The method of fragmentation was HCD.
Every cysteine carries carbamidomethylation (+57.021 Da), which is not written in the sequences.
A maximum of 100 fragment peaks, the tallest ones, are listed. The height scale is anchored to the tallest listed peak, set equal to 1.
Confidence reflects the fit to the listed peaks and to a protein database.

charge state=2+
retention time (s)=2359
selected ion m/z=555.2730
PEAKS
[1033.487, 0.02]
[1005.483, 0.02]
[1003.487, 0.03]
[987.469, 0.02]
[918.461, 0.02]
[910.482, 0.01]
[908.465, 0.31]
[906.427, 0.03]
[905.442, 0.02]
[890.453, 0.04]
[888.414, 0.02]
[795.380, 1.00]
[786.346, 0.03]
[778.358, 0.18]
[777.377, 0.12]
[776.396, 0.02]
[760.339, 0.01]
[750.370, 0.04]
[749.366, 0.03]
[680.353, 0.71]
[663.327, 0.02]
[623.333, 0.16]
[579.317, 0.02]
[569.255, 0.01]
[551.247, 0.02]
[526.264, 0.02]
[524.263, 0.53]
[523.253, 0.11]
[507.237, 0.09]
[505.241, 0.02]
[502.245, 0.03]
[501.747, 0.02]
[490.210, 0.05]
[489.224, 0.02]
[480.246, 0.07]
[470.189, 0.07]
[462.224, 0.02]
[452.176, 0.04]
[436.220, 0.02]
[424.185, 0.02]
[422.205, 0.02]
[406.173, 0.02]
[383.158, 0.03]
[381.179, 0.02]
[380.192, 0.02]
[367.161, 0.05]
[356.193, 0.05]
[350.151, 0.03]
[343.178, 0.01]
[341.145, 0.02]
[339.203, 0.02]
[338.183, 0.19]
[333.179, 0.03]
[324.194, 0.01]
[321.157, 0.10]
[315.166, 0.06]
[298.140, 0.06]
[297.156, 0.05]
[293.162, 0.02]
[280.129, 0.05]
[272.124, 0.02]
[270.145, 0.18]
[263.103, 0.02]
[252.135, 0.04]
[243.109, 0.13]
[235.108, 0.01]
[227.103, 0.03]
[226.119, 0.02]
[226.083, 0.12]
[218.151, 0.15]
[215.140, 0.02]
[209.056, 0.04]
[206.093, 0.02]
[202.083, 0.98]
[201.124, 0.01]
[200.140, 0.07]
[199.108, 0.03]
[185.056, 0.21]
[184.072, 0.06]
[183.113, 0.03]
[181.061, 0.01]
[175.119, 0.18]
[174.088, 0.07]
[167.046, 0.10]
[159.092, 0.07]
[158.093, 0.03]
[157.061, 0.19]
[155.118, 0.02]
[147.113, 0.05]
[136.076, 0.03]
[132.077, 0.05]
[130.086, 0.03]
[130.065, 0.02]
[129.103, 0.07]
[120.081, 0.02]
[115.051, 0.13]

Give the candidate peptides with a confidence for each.
1) SNLN[Deamidated]GVWYR: 0.99

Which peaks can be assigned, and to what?
795.380 y(6); 202.083 b(2); 680.353 y(5); 524.263 y(3); 908.465 y(7); 185.056 b(2)-NH3; 338.183 y(2); 175.119 y(1); 778.358 y(6)-NH3; 623.333 y(4); 321.157 y(2)-NH3; 507.237 y(3)-NH3; 470.189 b(5)-NH3; 159.092 immonium W; 174.088 a(2); 298.140 b(3)-NH3; 184.072 b(2)-H2O; 315.166 b(3); 297.156 b(3)-H2O; 136.076 immonium Y; 158.093 y(1)-NH3; 350.151 internal WY; 663.327 y(5)-NH3; 272.124 internal N[Deamidated]GV; 1005.483 y(8)-NH3; 343.178 internal GVW; 569.255 b(6)-NH3

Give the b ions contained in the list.
b2 and b3.